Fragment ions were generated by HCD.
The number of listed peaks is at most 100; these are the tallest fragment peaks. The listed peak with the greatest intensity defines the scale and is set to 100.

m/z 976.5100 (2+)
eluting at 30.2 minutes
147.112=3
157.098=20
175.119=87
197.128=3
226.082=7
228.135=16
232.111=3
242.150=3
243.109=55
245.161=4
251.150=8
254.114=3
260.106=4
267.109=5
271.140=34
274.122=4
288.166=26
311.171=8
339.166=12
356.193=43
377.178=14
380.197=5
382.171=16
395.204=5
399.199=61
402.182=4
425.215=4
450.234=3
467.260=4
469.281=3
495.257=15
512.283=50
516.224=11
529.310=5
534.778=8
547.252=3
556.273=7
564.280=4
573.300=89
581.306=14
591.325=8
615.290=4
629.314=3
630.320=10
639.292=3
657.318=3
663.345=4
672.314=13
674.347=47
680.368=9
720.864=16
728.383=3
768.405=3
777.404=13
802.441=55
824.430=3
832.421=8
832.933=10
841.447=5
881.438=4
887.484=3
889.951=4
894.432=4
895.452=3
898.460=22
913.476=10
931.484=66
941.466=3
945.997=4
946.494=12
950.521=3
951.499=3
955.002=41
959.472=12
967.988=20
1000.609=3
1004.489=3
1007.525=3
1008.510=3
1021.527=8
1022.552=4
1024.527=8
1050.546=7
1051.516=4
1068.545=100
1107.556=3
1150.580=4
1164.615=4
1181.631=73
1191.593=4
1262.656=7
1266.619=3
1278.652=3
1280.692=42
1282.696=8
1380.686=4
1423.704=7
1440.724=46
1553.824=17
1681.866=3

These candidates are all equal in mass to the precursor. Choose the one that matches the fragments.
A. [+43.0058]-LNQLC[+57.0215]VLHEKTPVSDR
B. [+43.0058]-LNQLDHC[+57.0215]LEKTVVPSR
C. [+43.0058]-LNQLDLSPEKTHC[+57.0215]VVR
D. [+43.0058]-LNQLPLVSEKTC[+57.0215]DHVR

Answer: A
Matches among the b and y ions: 26 for A, 13 for B, 14 for C and 12 for D.

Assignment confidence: high
Interpreted peaks:
157.098  b(1)
175.119  y(1)
197.128  int(PV)
232.111  int(C[+57.0215]V-28)
242.150  int(QL)
243.109  int(NQ)
251.150  int(LH)
254.114  b(2)-17
260.106  int(C[+57.0215]V)
267.109  int(HE)
271.140  b(2)
274.122  int(LC[+57.0215])
356.193  int(NQL)
377.178  y(3)
382.171  b(3)-17
395.204  int(HEK)
399.199  b(3)
402.182  int(QLC[+57.0215])
495.257  b(4)-17
512.283  b(4)
516.224  int(NQLC[+57.0215])
534.778  y(9)(2+)
556.273  y(5)-17
573.300  y(5)
591.325  y(10)(2+)
657.318  y(6)-17
672.314  b(5)
674.347  y(6)
720.864  y(12)(2+)
768.405  y(13)-18(2+)
777.404  y(13)(2+)
802.441  y(7)
832.933  y(14)-17(2+)
841.447  y(14)(2+)
889.951  y(15)-17(2+)
898.460  y(15)(2+)
913.476  y(8)-18
931.484  y(8)
967.988  prec-17(2+)
1004.489  b(8)-17
1021.527  b(8)
1050.546  y(9)-18
1051.516  y(9)-17
1068.545  y(9)
1150.580  b(9)
1164.615  y(10)-17
1181.631  y(10)
1278.652  b(10)
1280.692  y(11)
1423.704  y(12)-17
1440.724  y(12)
1553.824  y(13)
1681.866  y(14)